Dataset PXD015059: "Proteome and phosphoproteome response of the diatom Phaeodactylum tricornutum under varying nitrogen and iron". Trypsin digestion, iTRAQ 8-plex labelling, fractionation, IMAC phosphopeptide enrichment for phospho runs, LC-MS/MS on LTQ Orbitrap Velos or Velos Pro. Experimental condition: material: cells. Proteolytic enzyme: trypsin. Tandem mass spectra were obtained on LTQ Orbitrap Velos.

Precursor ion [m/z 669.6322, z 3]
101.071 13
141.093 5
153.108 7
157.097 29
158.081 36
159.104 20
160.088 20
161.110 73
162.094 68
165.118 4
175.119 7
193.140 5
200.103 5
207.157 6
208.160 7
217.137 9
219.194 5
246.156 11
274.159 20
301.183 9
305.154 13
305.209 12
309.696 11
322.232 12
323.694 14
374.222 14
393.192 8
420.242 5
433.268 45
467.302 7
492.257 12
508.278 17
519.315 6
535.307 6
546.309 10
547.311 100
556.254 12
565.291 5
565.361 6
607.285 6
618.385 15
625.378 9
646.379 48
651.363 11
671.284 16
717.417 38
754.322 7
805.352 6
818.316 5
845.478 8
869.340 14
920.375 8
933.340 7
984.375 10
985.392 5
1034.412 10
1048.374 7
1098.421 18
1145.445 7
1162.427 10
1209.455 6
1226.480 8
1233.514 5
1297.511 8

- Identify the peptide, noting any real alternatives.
  [iTRAQ8plex]-QNVAQNDDM[Oxidation]DYM[Oxidation]AR
Estimated probability: 0.99
Other contenders: none

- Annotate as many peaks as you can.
  101.071,imm. Q
175.119,y1
246.156,y2
393.192,y3
433.268,b1
492.257,y4-CH4SO
519.315,a2
547.311,b2
556.254,y4
607.285,y5-CH4SO
618.385,a3
646.379,b3
671.284,y5
717.417,b4
754.322,y6-CH4SO
818.316,y6
845.478,b5
869.340,y7-CH4SO
933.340,y7
984.375,y8-CH4SO
1048.374,y8
1098.421,y9-CH4SO
1162.427,y9
1226.480,y10-CH4SO
1297.511,y11-CH4SO

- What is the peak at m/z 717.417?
  It is b4 at m/z 717.417: the first 4 residues (QNVA), charge 1+.

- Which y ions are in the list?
  y1, y2, y3, y4, y5, y6, y7, y8 and y9.